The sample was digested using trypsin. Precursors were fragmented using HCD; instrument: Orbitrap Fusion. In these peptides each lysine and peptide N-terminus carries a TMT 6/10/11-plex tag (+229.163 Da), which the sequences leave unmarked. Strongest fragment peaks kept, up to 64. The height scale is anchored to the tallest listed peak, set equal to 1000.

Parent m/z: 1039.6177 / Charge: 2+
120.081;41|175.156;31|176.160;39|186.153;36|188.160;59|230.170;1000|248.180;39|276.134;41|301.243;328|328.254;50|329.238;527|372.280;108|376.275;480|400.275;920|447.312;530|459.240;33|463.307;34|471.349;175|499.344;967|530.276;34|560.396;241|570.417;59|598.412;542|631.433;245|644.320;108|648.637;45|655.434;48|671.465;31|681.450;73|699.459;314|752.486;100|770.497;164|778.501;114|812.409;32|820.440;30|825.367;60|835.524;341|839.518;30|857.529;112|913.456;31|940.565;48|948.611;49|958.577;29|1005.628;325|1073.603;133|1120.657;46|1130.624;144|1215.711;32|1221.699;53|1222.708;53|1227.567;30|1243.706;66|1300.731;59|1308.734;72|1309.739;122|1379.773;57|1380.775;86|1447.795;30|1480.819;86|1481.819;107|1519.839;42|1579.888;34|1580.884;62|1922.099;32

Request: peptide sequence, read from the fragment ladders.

The neutral mass calculated from the precursor m/z 1039.6177 and charge 2+ is 2077.221 Da.

y ions, from the C-terminus, starting at water plus a proton (19.018):
y1 376.275: +357.257 = K(+229.16)
y2 447.312: +71.037 = A
y3 560.396: +113.084 = L/I
y4 631.433: +71.037 = A
y5 778.501: +147.068 = F
y6 835.524: +57.023 = G
y7 948.611: +113.087 = L/I
y8 1005.628: +57.017 = G
y9 1120.657: +115.029 = D
y10 1221.699: +101.042 = T
y11 1308.734: +87.035 = S
y12 1379.773: +71.039 = A
y13 1480.819: +101.046 = T
y14 1579.888: +99.069 = V
Delta mass, final y ion to intact peptide (MH+): 498.34 = possibly L/I + R, after taking off the terminal +229.16

Beginning at a proton (1.007), read the b ions from the N-terminus:
b1 329.238: +328.231 = V with the terminal +229.16
b2 400.275: +71.037 = A
b3 499.344: +99.069 = V
b4 598.412: +99.068 = V
b5 699.459: +101.047 = T
b6 770.497: +71.038 = A
b7 857.529: +87.032 = S
b8 958.577: +101.048 = T
b9 1073.603: +115.026 = D
b10 1130.624: +57.021 = G
b11 1243.706: +113.082 = L/I
b12 1300.731: +57.025 = G
b13 1447.795: +147.064 = F

This spectrum was matched to VAVVTASTDGIGFAIAK, which has a computed mass of 2077.219 Da. Caveat: nothing in these steps tells L from I.

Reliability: 99%
Fragment annotation: immonium F at 120.08; intact tag at 230.17; internal GFA at 276.13; a1 at 301.24; b1 at 329.24; a2 at 372.28; y1 at 376.28; b2 at 400.28; y2 at 447.31; a3 at 471.35; b3 at 499.34; y3 at 560.40; a4 at 570.42; b4 at 598.41; y4 at 631.43; a5 at 671.47; b5-H2O at 681.45; b5 at 699.46; b6-H2O at 752.49; b6 at 770.50; y5 at 778.50; y6 at 835.52; b7-H2O at 839.52; b7 at 857.53; b8-H2O at 940.57; y7 at 948.61; b8 at 958.58; y8 at 1005.63; b9 at 1073.60; y9 at 1120.66; b10 at 1130.62; a11 at 1215.71; y10 at 1221.70; y10+i at 1222.71; b11 at 1243.71; b12 at 1300.73; y11 at 1308.73; y12 at 1379.77; y12+i at 1380.78; b13 at 1447.80; y13 at 1480.82; y13+i at 1481.82; y14 at 1579.89; y14+i at 1580.88